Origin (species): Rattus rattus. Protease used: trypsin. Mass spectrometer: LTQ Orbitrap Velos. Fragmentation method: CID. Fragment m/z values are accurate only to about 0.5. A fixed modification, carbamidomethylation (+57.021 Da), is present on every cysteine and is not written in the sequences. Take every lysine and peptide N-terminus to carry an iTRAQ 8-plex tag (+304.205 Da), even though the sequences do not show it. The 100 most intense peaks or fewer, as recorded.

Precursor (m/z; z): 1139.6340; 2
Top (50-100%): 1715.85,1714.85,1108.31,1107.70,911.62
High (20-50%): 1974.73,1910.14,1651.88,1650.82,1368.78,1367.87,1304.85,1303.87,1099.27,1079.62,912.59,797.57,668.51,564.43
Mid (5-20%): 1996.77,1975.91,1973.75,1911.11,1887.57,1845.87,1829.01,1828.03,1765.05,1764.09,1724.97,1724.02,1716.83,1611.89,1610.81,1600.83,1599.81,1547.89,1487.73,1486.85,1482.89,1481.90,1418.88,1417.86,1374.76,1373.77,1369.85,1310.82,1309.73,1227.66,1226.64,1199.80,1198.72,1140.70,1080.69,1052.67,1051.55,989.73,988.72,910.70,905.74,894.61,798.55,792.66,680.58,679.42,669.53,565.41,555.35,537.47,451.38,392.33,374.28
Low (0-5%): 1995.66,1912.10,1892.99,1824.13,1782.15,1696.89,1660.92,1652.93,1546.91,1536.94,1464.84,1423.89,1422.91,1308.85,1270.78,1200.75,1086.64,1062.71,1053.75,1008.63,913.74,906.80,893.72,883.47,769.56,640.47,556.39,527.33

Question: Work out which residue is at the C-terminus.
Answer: Lysine, i.e. K.

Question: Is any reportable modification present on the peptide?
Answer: Yes, the peptide bears oxidation on M9.

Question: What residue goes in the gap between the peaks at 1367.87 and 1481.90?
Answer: The residue mass of asparagine (N) is 114.04, which matches the gap of 114.03.

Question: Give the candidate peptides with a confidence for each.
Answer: SYLENPAFM[+15.9949]LLDLK (almost certain, 99%)

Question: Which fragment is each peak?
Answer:
- b(1), 392.33
- y(1), 451.38
- a(2), 527.33
- b(2)-H2O, 537.47
- b(2), 555.35
- b(2) 13C, 556.39
- y(2), 564.43
- y(2) 13C, 565.41
- a(3), 640.47
- b(3), 668.51
- b(3) 13C, 669.53
- y(3), 679.42
- y(3) 13C, 680.58
- a(4), 769.56
- y(4), 792.66
- b(4), 797.57
- b(4) 13C, 798.55
- a(5), 883.47
- b(5)-NH3, 894.61
- y(5), 905.74
- y(5) 13C, 906.80
- b(5), 911.62
- b(5) 13C, 912.59
- b(6), 1008.63
- y(6), 1052.67
- y(6) 13C, 1053.75
- b(7)-NH3, 1062.71
- b(7), 1079.62
- b(7) 13C, 1080.69
- a(8), 1198.72
- y(7), 1199.80
- y(7) 13C, 1200.75
- b(8), 1226.64
- b(8) 13C, 1227.66
- y(8), 1270.78
- y(9), 1367.87
- y(9) 13C, 1368.78
- b(9), 1373.77
- b(9) 13C, 1374.76
- y(10)-NH3, 1464.84
- y(10), 1481.90
- y(10) 13C, 1482.89
- b(10), 1486.85
- b(10) 13C, 1487.73
- b(11), 1599.81
- b(11) 13C, 1600.83
- y(11), 1610.81
- y(11) 13C, 1611.89
- b(12)-H2O, 1696.89
- b(12), 1714.85
- b(12) 13C, 1715.85
- y(12), 1724.02
- y(12) 13C, 1724.97
- b(13), 1828.03
- b(13) 13C, 1829.01